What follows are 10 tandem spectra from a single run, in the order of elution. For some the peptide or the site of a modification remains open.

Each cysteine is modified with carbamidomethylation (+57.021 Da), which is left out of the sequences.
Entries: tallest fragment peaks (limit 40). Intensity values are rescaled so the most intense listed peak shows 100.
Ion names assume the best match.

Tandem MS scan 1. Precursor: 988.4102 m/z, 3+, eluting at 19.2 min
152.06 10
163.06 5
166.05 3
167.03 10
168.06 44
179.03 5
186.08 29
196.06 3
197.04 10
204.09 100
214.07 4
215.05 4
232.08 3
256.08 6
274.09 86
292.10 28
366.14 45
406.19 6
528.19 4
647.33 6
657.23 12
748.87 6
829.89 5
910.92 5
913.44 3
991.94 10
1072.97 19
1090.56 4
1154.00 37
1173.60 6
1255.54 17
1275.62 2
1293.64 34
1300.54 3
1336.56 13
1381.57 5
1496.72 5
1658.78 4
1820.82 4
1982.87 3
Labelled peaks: -
Top candidate: none found

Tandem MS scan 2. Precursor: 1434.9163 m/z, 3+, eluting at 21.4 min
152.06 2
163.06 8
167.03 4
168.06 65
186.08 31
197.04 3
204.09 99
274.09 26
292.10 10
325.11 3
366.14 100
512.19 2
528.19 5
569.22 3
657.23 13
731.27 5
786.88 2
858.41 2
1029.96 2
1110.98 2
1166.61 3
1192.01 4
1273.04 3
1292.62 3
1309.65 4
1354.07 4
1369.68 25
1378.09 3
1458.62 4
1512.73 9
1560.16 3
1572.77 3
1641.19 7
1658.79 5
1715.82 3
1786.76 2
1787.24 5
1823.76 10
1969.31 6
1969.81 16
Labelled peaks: -
Top candidate: unassigned

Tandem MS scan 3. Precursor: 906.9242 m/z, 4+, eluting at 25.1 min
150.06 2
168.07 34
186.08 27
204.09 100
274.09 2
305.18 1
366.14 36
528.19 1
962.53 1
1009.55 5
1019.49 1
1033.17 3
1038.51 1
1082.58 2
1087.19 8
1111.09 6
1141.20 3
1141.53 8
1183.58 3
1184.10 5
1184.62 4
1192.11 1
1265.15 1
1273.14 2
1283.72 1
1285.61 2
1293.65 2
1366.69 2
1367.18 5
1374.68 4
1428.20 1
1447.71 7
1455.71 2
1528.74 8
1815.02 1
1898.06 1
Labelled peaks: -
Top candidate: no reliable match

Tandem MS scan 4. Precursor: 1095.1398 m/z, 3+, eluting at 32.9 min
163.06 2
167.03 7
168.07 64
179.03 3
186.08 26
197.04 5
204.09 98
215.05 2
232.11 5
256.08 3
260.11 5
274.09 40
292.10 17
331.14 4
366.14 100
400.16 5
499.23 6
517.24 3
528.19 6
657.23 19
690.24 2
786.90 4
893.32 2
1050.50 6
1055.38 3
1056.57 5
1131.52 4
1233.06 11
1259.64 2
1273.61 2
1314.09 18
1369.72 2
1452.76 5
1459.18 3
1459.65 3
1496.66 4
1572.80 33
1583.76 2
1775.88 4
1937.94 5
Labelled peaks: 260.11 -> b2 +CV; 331.14 -> b3 +A; 517.24 -> b5 +SV; 400.16 -> b4-H2O; 499.23 -> b5-H2O; 232.11 -> a2; 168.07 -> HexNAc-2H2O oxonium; 186.08 -> HexNAc-H2O oxonium; 204.09 -> HexNAc oxonium; 274.09 -> NeuAc-H2O oxonium; 292.10 -> NeuAc oxonium; 366.14 -> HexHexNAc oxonium; 528.19 -> Hex2HexNAc oxonium; 657.23 -> HexHexNAcNeuAc oxonium; 786.90 -> Y1++; 1050.50 -> Y4++; 1131.52 -> Y5++; 1369.72 -> Y0; 1572.80 -> Y1; 1775.88 -> Y2; 1937.94 -> Y3
Top candidate: CVASVPSIPGLN[Glycan:HexNAc4Hex5NeuAc1]R, probability 90%
Mass error: +0.7 ppm | Explained intensity: 85% | Order taken from the database: C1-V2, S4-V5, P6-R13

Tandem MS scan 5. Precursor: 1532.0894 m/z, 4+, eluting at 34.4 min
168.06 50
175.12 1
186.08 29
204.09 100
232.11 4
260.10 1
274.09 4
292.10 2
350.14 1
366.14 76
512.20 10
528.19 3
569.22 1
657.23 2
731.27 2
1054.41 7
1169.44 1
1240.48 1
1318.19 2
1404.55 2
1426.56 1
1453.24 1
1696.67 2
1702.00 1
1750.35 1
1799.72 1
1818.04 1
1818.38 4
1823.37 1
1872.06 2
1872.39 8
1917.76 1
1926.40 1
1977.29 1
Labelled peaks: -
Top candidate: no peptide assigned

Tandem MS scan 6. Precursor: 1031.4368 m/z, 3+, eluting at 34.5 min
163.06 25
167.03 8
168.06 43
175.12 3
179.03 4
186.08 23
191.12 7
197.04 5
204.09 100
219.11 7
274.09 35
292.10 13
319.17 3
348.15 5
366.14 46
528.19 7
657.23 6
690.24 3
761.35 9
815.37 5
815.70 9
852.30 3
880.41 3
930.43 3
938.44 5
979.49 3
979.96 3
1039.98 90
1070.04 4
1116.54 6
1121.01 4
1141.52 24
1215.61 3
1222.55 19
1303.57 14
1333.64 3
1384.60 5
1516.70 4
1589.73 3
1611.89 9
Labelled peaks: 175.12 -> y1 +R; 319.17 -> y3 +GS; 219.11 -> b2 +FA; 348.15 -> b3 +E; 191.12 -> a2; 168.06 -> HexNAc-2H2O oxonium; 186.08 -> HexNAc-H2O oxonium; 204.09 -> HexNAc oxonium; 366.14 -> HexHexNAc oxonium; 528.19 -> Hex2HexNAc oxonium; 815.37 -> Y2+Fuc+++; 1121.01 -> Y1+Fuc++; 1222.55 -> Y2+Fuc++; 815.70 -> Y2+Fuc+++ iso1
Top candidate: FAEAACDVVHVM[Oxidation]LNGSR with an N-glycan of about 1200 Da, composition not settled, probability 90%

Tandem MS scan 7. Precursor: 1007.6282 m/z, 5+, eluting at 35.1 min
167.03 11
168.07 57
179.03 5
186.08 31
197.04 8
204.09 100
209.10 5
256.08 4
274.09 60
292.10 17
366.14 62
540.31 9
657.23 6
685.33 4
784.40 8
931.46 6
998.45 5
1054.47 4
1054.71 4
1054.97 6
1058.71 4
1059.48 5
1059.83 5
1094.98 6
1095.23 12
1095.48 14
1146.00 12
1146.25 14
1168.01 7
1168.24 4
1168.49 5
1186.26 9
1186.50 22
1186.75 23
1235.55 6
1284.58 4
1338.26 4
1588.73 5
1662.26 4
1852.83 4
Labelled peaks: -
Top candidate: no reliable match

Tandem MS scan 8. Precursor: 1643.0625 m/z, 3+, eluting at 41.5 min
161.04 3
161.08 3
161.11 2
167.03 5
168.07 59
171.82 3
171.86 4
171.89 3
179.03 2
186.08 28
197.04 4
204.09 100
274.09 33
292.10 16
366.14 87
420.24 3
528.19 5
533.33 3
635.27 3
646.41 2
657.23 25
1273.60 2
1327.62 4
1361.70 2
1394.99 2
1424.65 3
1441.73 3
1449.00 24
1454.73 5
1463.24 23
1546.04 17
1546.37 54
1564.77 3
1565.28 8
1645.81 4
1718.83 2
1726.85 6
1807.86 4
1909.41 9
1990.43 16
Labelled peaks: -
Top candidate: not identified

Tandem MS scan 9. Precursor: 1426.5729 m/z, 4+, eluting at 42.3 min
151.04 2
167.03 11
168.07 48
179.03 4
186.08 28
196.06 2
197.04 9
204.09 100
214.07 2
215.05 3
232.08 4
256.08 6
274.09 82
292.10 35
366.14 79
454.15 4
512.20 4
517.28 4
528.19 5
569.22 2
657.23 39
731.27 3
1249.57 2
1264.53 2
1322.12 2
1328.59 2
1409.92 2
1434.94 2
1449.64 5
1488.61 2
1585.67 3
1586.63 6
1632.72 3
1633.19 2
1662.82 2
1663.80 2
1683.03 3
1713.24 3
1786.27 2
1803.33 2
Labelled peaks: -
Top candidate: no peptide assigned

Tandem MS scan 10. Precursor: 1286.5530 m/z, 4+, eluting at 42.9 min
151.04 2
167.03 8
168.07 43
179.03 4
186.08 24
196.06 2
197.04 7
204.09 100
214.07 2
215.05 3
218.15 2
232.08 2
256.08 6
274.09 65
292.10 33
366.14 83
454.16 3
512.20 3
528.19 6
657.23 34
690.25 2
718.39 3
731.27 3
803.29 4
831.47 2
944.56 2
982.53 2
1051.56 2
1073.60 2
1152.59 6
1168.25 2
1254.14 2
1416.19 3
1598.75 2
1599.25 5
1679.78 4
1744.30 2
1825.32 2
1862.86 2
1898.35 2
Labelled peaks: 218.15 -> y2 +AK; 718.39 -> y6; 831.47 -> y7 +I; 944.56 -> y8 +L; 1073.60 -> y9 +E; 168.07 -> HexNAc-2H2O oxonium; 186.08 -> HexNAc-H2O oxonium; 204.09 -> HexNAc oxonium; 274.09 -> NeuAc-H2O oxonium; 292.10 -> NeuAc oxonium; 366.14 -> HexHexNAc oxonium; 512.20 -> HexHexNAcFuc oxonium; 528.19 -> Hex2HexNAc oxonium; 657.23 -> HexHexNAcNeuAc oxonium; 1152.59 -> Y1++; 1254.14 -> Y2++; 1416.19 -> Y4++
Top candidate: VLSN[Glycan:HexNAc5Hex8Fuc1NeuAc2]NSDANLELINTWVAK at M+2, probability 90%
Explained intensity: 85% | Order taken from the database: V1-L10, N14-V17, A18-K19

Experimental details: Digestion enzyme: trypsin. Frag. method: HCD.